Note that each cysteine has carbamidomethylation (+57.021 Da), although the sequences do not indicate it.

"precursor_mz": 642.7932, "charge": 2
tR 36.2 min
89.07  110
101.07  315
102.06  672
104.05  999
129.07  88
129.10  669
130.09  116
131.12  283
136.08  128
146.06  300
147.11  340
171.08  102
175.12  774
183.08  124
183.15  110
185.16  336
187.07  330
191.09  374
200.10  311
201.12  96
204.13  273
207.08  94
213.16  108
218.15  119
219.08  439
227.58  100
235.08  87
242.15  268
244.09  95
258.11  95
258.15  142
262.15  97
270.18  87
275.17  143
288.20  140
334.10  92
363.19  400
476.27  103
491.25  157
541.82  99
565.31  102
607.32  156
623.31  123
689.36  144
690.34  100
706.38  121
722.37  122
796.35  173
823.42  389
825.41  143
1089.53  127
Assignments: {"imm Q": 101.07, "imm E": 102.06, "imm M": 104.05, "y1-18": 129.10, "y1-17": 130.09, "y1": 147.11, "a2": 191.09, "b2": 219.08, "y2-18": 258.15, "b3": 334.10, "y3": 363.19, "y4": 476.27, "y5": 623.31, "y6": 722.37, "y7": 823.42}
Candidate sequences:
#1 MSDQTVM[Oxidation]LSEK 0.99
PTMs: oxidation on M7
Chemical formula: C51H89N13O21S2
Precursor mass error: -1.5 ppm
Share of listed intensity explained: 46%
Bonds covered: 8 of 10
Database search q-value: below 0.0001
Taxon: Paracoccus denitrificans
Residues the ladder does not order: M1-S2, S9-E10

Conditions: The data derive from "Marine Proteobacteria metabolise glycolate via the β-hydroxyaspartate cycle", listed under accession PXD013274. The sample originates from Paracoccus denitrificans PD1222. The sample: strain: PD1222; material: cells; time: mid-exponential phase; extract: SDS lysate, tryptic peptides (SP3). Cleavage enzyme: trypsin. The instrument was Q Exactive.